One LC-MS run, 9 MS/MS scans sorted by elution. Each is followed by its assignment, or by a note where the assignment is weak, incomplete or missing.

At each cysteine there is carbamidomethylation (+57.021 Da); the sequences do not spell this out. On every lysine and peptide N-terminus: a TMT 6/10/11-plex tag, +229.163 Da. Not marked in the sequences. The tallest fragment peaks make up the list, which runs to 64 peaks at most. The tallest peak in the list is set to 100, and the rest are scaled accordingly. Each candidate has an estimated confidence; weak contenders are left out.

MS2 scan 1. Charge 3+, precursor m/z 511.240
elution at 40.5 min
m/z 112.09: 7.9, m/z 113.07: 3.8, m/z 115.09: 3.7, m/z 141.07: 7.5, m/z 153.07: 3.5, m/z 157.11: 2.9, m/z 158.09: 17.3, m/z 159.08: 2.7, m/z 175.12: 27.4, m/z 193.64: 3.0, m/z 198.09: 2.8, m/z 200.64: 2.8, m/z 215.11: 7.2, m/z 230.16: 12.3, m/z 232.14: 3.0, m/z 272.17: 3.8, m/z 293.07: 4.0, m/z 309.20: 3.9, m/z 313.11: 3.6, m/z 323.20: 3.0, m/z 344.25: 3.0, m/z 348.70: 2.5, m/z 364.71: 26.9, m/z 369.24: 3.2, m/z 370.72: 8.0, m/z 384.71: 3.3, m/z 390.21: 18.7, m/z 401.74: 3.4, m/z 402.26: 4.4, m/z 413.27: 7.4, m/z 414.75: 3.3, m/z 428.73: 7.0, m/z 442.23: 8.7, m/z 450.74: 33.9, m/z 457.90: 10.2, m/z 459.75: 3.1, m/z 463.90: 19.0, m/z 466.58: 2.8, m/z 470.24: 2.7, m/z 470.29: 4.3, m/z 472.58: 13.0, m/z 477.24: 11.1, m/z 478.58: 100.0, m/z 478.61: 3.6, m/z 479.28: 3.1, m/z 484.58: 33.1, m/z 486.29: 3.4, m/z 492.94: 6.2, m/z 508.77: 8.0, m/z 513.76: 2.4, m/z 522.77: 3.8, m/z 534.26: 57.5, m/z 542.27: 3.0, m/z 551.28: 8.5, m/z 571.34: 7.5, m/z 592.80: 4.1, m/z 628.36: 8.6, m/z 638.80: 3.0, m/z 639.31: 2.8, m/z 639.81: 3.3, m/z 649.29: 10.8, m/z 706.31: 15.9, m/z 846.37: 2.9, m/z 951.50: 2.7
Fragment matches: 112.09 -> imm. R-NH3, 141.07 -> internal-TG-H2O, 157.11 -> y1-H2O, 158.09 -> y1-NH3, 159.08 -> internal-TG, 175.12 -> y1, 193.64 -> b1 2+, 215.11 -> y2-NH3, 232.14 -> y2, 323.20 -> b4 2+, 364.71 -> b5-H3PO4 2+, 390.21 -> y4, 450.74 -> b7-H3PO4 2+, 470.29 -> b2-NH3, 477.24 -> y5, 478.58 -> prec-H3PO4 3+, 522.77 -> b9-H3PO4 2+, 534.26 -> y6, 551.28 -> b10-H3PO4 2+, 571.34 -> b3-NH3, 628.36 -> b4-NH3, 649.29 -> y7, 706.31 -> y8, 846.37 -> y10-H3PO4
Best match: RTTGT(+79.97)GDGSGTGR (prob. 0.98)
Calculated mass: 1530.6991 Da
Protein match: Flagellar associated protein (CHLRE_03g144887v5, A0A2K3DV63)
Observed mass: 1530.698 Da
Order taken from the database: T2-G4, G10-T11

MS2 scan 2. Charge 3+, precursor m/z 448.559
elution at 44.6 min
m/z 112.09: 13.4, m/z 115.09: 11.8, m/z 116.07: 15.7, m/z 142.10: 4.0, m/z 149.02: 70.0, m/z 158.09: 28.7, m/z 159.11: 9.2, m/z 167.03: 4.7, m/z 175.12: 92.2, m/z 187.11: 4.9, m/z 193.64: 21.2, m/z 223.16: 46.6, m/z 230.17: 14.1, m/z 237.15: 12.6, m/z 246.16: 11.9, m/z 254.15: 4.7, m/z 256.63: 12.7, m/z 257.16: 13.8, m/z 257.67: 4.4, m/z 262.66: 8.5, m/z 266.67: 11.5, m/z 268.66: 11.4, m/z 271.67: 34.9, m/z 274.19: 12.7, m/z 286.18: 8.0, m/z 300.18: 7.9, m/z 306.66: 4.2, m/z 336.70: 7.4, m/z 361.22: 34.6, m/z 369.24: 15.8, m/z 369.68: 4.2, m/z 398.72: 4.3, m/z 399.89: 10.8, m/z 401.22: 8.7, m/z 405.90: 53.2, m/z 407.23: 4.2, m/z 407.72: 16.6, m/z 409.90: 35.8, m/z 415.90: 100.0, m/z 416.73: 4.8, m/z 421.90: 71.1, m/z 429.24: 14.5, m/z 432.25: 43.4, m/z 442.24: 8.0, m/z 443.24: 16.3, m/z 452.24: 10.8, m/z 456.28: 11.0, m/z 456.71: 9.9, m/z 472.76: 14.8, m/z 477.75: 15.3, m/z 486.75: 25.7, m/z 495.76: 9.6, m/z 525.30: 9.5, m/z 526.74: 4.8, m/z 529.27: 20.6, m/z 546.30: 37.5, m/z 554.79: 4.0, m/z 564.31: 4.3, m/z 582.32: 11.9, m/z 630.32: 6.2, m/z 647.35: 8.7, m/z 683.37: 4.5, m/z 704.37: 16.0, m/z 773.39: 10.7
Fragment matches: 112.09 -> imm. R-NH3, 158.09 -> y1-NH3, 159.11 -> internal-SV-CO, 175.12 -> y1, 187.11 -> internal-SV, 193.64 -> b1 2+, 230.17 -> intact tag, 237.15 -> b2 2+, 257.16 -> y2-NH3, 271.67 -> b3-H3PO4 2+, 274.19 -> y2, 300.18 -> b4-H3PO4 2+, 361.22 -> y3, 407.72 -> b6-H3PO4 2+, 415.90 -> prec-H3PO4 3+, 432.25 -> y4, 443.24 -> b7-H3PO4 2+, 456.28 -> b2-NH3, 456.71 -> b6 2+, 486.75 -> b8-H3PO4 2+, 526.74 -> b8-H2O 2+, 529.27 -> y5-NH3, 546.30 -> y5, 630.32 -> y6-NH3, 647.35 -> y6, 704.37 -> y7, 773.39 -> y8-H3PO4
Best match: RSS(+79.97)GTNASVR (prob. 0.95)
Calculated mass: 1342.6557 Da
Protein match: Uncharacterized protein (CHLRE_10g450450v5, A0A2K3DB52)
Observed mass: 1342.655 Da
Order taken from the database: none

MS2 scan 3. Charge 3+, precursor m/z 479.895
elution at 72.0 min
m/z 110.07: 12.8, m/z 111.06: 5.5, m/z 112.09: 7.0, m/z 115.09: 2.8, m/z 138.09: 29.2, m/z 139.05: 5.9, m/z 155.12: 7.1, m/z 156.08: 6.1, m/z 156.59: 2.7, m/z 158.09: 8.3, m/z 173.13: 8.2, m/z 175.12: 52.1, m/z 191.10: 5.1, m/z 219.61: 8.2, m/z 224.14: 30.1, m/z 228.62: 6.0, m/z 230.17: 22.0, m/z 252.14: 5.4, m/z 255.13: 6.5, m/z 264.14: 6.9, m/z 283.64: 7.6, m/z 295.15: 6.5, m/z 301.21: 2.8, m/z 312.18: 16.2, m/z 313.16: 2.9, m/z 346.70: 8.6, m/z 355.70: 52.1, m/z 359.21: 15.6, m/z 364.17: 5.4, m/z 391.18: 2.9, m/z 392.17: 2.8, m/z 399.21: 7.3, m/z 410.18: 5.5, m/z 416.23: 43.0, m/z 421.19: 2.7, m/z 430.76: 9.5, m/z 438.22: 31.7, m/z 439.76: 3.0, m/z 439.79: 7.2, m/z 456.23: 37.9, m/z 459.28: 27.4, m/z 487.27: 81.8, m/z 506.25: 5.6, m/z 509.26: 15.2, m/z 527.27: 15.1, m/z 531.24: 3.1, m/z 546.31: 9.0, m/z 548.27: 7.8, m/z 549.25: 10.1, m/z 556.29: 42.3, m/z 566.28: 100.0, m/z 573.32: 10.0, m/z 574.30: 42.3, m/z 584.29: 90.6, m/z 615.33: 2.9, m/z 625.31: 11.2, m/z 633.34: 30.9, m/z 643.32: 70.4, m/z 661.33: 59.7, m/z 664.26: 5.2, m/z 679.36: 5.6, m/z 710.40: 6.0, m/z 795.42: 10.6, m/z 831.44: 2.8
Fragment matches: 110.07 -> imm. H, 112.09 -> imm. R-NH3, 156.59 -> y2 2+, 158.09 -> y1-NH3, 175.12 -> y1, 191.10 -> y3-H3PO4 2+, 219.61 -> y4-H3PO4 2+, 230.17 -> intact tag, 255.13 -> y5-H3PO4 2+, 283.64 -> y6-H3PO4 2+, 295.15 -> y2-NH3, 312.18 -> y2, 359.21 -> b1, 416.23 -> b2, 438.22 -> y4-H3PO4, 459.28 -> a3, 487.27 -> b3, 509.26 -> y5-H3PO4, 546.31 -> a4, 556.29 -> b4-H2O, 566.28 -> y6-H3PO4, 574.30 -> b4, 633.34 -> a5, 643.32 -> b5-H2O, 661.33 -> b5, 664.26 -> y6, 679.36 -> y7-H3PO4, 831.44 -> b7
Best match: EGASSIGAGS(+79.97)HR (prob. 0.98)
Calculated mass: 1436.6612 Da
Protein match: Uncharacterized protein (CHLRE_01g009850v5, A0A2K3E5B7)
Observed mass: 1436.663 Da
Order taken from the database: A8-S10

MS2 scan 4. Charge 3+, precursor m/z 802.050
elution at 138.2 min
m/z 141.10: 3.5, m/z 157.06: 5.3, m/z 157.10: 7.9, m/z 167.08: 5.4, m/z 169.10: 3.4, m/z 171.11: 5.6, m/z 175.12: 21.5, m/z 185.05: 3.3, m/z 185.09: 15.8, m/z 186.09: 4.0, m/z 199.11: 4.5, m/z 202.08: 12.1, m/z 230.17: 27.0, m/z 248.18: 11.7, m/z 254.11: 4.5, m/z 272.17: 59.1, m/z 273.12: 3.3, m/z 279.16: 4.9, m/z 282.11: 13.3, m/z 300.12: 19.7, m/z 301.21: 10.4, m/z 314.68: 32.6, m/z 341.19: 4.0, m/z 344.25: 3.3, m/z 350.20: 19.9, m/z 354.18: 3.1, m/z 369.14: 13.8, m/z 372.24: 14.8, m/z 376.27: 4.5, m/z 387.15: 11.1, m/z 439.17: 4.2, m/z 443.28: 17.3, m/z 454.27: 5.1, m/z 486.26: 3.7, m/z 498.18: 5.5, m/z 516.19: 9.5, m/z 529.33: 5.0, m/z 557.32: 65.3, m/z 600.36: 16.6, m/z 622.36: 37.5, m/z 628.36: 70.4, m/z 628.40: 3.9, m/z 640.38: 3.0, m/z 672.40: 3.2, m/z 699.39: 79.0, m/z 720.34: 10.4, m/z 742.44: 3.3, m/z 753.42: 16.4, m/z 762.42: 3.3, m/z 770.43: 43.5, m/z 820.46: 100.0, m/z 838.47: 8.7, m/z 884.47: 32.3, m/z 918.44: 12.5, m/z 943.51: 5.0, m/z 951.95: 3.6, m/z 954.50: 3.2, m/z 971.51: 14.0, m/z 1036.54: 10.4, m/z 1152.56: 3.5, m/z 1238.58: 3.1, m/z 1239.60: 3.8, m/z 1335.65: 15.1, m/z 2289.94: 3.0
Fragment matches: 141.10 -> internal-PA-CO, 157.10 -> internal-SP-CO, 167.08 -> internal-SP-H2O, 169.10 -> internal-PA, 171.11 -> internal-PT-CO, 175.12 -> y1, 185.09 -> internal-SP, 186.09 -> internal-AN, 199.11 -> internal-PT, 202.08 -> internal-NS, 230.17 -> intact tag, 272.17 -> y2, 273.12 -> internal-ANS, 282.11 -> internal-PSD-H2O, 300.12 -> internal-PSD, 301.21 -> b1, 341.19 -> y3-H3PO4, 344.25 -> a2, 372.24 -> b2, 387.15 -> internal-SPSD, 439.17 -> y3, 443.28 -> b3, 454.27 -> y4-H3PO4, 516.19 -> internal-PSDSE, 529.33 -> a4, 557.32 -> b4, 600.36 -> a5, 622.36 -> y6-H3PO4, 628.36 -> b5, 699.39 -> b6, 720.34 -> y6, 742.44 -> a7, 770.43 -> b7, 820.46 -> y8-H3PO4, 884.47 -> b8, 918.44 -> y8, 943.51 -> a9, 971.51 -> b9, 1036.54 -> y10-H3PO4, 1238.58 -> y12-H3PO4, 1239.60 -> y12-H3PO4 isotope, 1335.65 -> y13-H3PO4
Best match: AAANAAANSPSDSEPTPALS(+79.97)PR (prob. 0.99)
Calculated mass: 2403.1270 Da
Protein match: Ion transport domain-containing protein (CHLRE_16g667350v5, A0A2K3CUI6)
Observed mass: 2403.128 Da
Order taken from the database: P10-E14, P15-T16, P17-L19

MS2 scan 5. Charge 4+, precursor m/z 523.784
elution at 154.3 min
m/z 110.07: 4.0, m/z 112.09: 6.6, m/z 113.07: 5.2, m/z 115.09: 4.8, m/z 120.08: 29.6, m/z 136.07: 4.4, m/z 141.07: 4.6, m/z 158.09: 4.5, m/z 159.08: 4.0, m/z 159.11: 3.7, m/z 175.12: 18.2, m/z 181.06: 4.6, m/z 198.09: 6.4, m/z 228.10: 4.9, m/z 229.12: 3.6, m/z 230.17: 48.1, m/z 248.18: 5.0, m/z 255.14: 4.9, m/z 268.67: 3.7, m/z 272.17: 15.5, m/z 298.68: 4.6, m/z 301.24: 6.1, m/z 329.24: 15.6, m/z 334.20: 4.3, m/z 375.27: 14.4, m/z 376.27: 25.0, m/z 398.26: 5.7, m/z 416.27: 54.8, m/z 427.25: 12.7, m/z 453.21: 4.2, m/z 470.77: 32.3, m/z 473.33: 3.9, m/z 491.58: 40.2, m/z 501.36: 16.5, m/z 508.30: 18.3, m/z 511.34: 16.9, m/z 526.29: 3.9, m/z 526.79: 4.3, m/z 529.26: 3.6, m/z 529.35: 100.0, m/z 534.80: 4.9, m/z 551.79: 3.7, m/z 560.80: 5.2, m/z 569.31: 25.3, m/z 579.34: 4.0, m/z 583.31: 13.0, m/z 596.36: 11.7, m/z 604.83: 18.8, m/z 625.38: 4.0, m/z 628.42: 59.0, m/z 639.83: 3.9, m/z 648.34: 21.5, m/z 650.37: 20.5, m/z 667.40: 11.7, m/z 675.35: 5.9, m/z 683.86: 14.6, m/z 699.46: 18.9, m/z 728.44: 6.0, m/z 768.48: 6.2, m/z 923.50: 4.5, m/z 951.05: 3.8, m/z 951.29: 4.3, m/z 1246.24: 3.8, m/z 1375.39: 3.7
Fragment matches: 112.09 -> imm. R-NH3, 141.07 -> internal-AS-H2O, 158.09 -> y1-NH3, 159.08 -> internal-AS, 175.12 -> y1, 230.17 -> intact tag, 255.14 -> y2-NH3, 272.17 -> y2, 298.68 -> y5 2+, 301.24 -> a1, 329.24 -> b1, 334.20 -> y6 2+, 398.26 -> b2-H2O, 416.27 -> b2, 427.25 -> y8 2+, 470.77 -> y9 2+, 501.36 -> a3, 508.30 -> y4-NH3, 511.34 -> b3-H2O, 529.35 -> b3, 534.80 -> y10 2+, 569.31 -> y11-H3PO4 2+, 579.34 -> y5-NH3, 596.36 -> y5, 604.83 -> y12-H3PO4 2+, 628.42 -> b4, 648.34 -> y13-H3PO4 2+, 650.37 -> y6-NH3, 667.40 -> y6, 683.86 -> y14-H3PO4 2+, 699.46 -> b5, 768.48 -> b6-H2O, 923.50 -> y9-NH3
Best match: VSLVASAS(+79.97)QSSVAAPRPR (prob. 0.98)
Calculated mass: 2091.1041 Da
Protein match: SAM domain-containing protein (CHLRE_01g004550v5, A0A2K3E531)
Observed mass: 2091.107 Da
Order taken from the database: S6-S8, S11-V12, A14-R16

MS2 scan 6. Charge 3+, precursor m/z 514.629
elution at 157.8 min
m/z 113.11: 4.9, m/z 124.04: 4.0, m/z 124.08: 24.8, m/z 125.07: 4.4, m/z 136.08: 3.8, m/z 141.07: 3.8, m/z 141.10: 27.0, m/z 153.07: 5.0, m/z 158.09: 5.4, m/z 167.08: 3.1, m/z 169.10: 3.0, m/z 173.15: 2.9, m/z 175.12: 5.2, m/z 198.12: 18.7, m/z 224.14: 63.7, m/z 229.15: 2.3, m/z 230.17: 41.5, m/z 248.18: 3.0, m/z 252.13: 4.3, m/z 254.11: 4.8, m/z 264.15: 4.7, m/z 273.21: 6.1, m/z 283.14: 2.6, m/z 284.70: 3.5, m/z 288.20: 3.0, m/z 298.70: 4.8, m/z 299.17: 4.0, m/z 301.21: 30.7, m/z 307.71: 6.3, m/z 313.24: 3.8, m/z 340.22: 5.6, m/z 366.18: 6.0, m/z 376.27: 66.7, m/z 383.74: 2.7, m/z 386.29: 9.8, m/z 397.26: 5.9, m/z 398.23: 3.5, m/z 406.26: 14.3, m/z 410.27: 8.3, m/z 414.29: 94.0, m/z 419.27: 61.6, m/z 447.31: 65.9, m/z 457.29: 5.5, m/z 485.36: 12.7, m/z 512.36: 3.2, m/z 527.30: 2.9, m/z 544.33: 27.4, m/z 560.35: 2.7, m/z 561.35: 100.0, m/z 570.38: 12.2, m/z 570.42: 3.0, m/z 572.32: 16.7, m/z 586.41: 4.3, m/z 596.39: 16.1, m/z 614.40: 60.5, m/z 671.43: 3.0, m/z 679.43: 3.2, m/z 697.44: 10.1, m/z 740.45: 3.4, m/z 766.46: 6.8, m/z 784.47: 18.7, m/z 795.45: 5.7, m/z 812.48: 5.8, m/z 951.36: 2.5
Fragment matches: 230.17 -> intact tag, 273.21 -> a1, 301.21 -> b1, 376.27 -> y1, 386.29 -> a2, 414.29 -> b2, 447.31 -> y2, 485.36 -> a3, 544.33 -> y3-NH3, 561.35 -> y3, 586.41 -> a4, 596.39 -> b4-H2O, 614.40 -> b4, 697.44 -> b5-H2O, 784.47 -> b6-H3PO4
Best match: ALVTTS(+79.97)VNAK (prob. 0.65) or ALVTT(+79.97)SVNAK (prob. 0.30)
Protein match: PAS domain-containing protein (CHLRE_17g708000v5, A0A2K3CPE2)
Observed mass: 1540.865 Da

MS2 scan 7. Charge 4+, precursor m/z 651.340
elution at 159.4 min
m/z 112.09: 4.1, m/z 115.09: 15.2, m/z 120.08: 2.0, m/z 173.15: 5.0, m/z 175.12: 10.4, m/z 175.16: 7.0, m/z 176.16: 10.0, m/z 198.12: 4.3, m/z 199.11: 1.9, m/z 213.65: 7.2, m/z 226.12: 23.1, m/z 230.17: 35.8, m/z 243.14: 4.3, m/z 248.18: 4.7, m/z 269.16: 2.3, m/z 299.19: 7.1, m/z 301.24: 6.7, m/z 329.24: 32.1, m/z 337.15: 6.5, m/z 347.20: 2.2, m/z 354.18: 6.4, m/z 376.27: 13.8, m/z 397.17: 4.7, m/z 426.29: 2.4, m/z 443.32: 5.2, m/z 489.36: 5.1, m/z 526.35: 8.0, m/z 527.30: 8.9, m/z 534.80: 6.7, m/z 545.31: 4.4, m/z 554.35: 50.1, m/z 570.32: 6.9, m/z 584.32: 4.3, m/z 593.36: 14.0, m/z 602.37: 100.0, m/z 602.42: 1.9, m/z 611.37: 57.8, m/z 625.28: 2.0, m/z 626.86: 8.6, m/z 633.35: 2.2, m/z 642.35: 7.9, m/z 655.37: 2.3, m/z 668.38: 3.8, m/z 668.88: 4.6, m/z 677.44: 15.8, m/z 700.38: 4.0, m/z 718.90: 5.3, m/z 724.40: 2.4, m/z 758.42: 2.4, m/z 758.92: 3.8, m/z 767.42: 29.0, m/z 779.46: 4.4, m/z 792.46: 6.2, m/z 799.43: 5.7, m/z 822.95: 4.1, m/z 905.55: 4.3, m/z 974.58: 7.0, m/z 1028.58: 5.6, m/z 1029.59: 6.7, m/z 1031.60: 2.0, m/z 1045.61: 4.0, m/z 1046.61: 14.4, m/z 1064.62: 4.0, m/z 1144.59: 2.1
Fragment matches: 112.09 -> imm. R-NH3, 175.12 -> y1, 230.17 -> intact tag, 301.24 -> a1, 329.24 -> b1, 347.20 -> y3, 354.18 -> internal-QPQ, 426.29 -> b2, 526.35 -> a3, 534.80 -> y11-H3PO4 2+, 554.35 -> b3, 570.32 -> y12-H3PO4 2+, 584.32 -> y6-H3PO4, 700.38 -> y14-H3PO4 2+, 779.46 -> b5, 799.43 -> y16-H3PO4 2+
Best match: VPQPQQPTM(+15.99)LAGTGIRPGT(+79.97)ATR (prob. 0.50) or VPQPQQPTM(+15.99)LAGT(+79.97)GIRPGTATR (prob. 0.40) or VPQPQQPTM(+15.99)LAGTGIRPGTAT(+79.97)R (prob. 0.05)
Protein match: TRAF3-interacting protein 1 (CHLRE_11g467739v5, A8JBY2)
Observed mass: 2601.331 Da

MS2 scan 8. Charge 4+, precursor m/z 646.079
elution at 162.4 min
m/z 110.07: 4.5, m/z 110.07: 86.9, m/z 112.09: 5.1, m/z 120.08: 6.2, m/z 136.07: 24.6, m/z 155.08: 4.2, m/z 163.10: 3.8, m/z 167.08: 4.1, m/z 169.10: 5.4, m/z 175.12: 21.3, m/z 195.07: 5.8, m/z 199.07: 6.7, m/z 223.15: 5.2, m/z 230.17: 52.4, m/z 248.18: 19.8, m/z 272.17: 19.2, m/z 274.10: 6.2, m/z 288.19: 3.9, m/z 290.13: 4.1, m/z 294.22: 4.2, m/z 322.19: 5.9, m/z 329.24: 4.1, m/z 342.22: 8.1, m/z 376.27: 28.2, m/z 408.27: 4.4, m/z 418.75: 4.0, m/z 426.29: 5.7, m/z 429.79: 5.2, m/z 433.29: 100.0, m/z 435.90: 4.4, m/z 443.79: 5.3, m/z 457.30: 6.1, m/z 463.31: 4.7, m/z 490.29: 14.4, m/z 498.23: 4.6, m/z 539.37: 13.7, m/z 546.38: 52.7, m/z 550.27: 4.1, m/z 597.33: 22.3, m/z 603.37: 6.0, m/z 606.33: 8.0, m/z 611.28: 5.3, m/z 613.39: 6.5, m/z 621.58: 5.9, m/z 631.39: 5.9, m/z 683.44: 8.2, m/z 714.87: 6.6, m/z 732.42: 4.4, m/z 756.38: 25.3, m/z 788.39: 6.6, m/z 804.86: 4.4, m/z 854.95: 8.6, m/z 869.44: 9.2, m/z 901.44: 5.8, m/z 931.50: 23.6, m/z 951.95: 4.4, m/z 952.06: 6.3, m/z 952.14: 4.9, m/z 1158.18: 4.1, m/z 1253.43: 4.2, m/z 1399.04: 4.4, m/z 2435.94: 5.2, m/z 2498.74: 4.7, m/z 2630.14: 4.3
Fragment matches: 110.07 -> imm. H, 112.09 -> imm. R-NH3, 136.07 -> imm. Y, 230.17 -> intact tag, 342.22 -> y4 2+, 376.27 -> y1, 426.29 -> b2-CH4SO, 433.29 -> y2, 490.29 -> b2, 498.23 -> internal-DERP, 539.37 -> b3-CH4SO, 546.38 -> y3, 603.37 -> b3, 621.58 -> prec-H3PO4 4+, 683.44 -> y4, 788.39 -> b12-H3PO4 2+, 931.50 -> b7-CH4SO
Best match: M(+15.99)LIYGGDERPDT(+79.97)PQHIGK (prob. 0.80) or M(+15.99)LIY(+79.97)GGDERPDTPQHIGK (prob. 0.10)
Protein match: Uncharacterized protein (CHLRE_08g367550v5, A0A2K3DGZ5)
Observed mass: 2580.287 Da

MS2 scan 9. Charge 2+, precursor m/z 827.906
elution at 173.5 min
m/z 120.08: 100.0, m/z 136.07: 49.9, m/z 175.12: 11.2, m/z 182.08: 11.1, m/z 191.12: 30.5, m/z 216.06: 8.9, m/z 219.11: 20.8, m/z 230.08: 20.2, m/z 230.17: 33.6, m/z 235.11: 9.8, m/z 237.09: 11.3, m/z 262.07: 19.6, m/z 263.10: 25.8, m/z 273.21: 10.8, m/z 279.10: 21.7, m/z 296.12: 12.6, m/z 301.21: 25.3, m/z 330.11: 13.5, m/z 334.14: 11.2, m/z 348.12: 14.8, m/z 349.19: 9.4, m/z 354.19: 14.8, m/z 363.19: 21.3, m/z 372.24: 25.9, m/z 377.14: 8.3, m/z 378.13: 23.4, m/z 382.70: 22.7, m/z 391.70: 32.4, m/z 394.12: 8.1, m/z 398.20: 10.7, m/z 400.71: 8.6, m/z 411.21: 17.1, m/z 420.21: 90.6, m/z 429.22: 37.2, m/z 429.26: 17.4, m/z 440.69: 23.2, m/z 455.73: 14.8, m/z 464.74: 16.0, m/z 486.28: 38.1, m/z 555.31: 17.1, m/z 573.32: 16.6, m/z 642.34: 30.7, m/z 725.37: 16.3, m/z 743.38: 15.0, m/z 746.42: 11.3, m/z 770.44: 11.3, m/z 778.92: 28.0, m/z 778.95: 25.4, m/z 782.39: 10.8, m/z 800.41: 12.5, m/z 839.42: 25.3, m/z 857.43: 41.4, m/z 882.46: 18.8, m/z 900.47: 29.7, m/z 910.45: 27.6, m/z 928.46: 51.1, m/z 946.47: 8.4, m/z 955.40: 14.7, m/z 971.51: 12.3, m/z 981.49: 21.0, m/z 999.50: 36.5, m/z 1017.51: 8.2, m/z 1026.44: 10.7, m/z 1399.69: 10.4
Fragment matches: 136.07 -> imm. Y, 175.12 -> y1, 230.17 -> intact tag, 746.42 -> b5, 778.92 -> prec-H3PO4 2+
Best match: NSTLTLYY(+79.97)SQR (prob. 0.20) or NSTLTLY(+79.97)YSQR (prob. 0.15) or NSTLTLYYS(+79.97)QR (prob. 0.10) or NST(+79.97)LTLYYSQR (prob. 0.05)
Observed mass: 1653.797 Da

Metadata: The sample under study is from Chlamydomonas reinhardtii. The study asks how the kinase CDKL5 (LF5) is activated by LF2 and how its loss changes cilia in Chlamydomonas. Purified flagella from wild type and lf5 mutant cells, along with CDKL5 mutant and rescued strains, were compared by TMT-labelled proteomics and phosphoproteomics. Each run holds a TMT mix of several strains. Sample details: method: TMT 6-plex, Q Exactive Plus. The digest was prepared with trypsin. The fragmentation method was HCD.